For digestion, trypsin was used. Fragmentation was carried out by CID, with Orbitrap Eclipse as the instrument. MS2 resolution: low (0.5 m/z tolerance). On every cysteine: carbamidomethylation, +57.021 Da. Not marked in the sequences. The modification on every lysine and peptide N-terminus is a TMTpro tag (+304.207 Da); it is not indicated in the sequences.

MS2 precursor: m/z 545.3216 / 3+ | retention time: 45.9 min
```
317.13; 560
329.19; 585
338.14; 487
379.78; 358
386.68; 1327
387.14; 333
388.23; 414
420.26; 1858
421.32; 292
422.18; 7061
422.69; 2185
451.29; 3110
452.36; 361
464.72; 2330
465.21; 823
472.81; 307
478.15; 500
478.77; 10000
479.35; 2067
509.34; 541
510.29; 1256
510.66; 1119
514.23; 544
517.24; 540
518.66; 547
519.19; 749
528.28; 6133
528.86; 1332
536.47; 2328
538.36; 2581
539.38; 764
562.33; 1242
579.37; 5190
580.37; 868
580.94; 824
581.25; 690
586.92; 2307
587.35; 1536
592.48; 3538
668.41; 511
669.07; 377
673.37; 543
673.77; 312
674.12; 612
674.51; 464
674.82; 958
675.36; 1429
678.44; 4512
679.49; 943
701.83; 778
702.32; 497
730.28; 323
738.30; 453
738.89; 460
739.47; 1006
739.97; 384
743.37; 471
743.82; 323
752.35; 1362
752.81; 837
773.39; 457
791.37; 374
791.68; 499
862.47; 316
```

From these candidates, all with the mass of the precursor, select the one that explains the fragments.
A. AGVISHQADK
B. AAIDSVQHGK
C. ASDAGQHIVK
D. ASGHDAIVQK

D. A count of matched b and y ions gives 2 for A, 5 for B, 4 for C and 11 for D.

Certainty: 0.99
Assigned peaks:
- b5++, 386.68
- b6++, 422.18
- y1, 451.29
- y1 iso1, 452.36
- b7++, 478.77
- b8++, 528.28
- y2-NH3, 562.33
- y2, 579.37
- y2 iso1, 580.37
- b9++, 592.48
- y3, 678.44
- y3 iso1, 679.49
- y5, 862.47